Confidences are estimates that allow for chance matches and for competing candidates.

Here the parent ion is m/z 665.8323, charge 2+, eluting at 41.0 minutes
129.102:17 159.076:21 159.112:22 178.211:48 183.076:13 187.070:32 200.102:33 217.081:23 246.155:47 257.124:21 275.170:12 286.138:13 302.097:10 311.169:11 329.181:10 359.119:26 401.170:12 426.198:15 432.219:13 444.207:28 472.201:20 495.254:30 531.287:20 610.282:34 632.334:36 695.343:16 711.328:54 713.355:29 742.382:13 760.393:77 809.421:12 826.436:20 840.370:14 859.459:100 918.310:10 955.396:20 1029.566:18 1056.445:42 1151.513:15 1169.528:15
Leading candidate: DADGLVQTVADAR
ID confidence: 99%
Competing matches: n/a
Modified residues: none | Monoisotopic mass: 1329.6525 Da | Error: -1.8 ppm | Intensity explained: 48% | Backbone bonds with an ion: 9 of 12 | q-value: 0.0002 | Species: Mycolicibacterium smegmatis | Neutral mass: 1329.650 Da
Fragment annotation: {"859.46": "y8", "760.39": "y7", "246.16": "y2", "632.33": "y6", "187.07": "b2", "444.21": "a5", "359.12": "b4", "159.08": "a2", "531.29": "y5", "472.20": "b5", "1029.57": "y10", "286.14": "int(DGL)", "742.38": "y7-H2O", "432.22": "y4", "311.17": "int(VQT-H2O)", "302.10": "b3", "329.18": "int(VQT)"}

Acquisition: Sample organism: Mycolicibacterium smegmatis. Anti-FLAG M2 resin immunoprecipitation from lysates, elution with 3x FLAG peptide, tryptic digestion; nanoLC on Acclaim PepMap100 50 cm column coupled to Orbitrap Fusion Lumos, label-free. Experimental condition: material: cells; genotype: wild type (untagged); time: stationary phase (24 h); medium: Middlebrook 7H9 with 0.2% glycerol and 0.05% Tween 80; extract: anti-FLAG immunoprecipitation eluate. The enzyme used for digestion was trypsin. How were the spectra acquired? On Orbitrap Fusion Lumos, using HCD.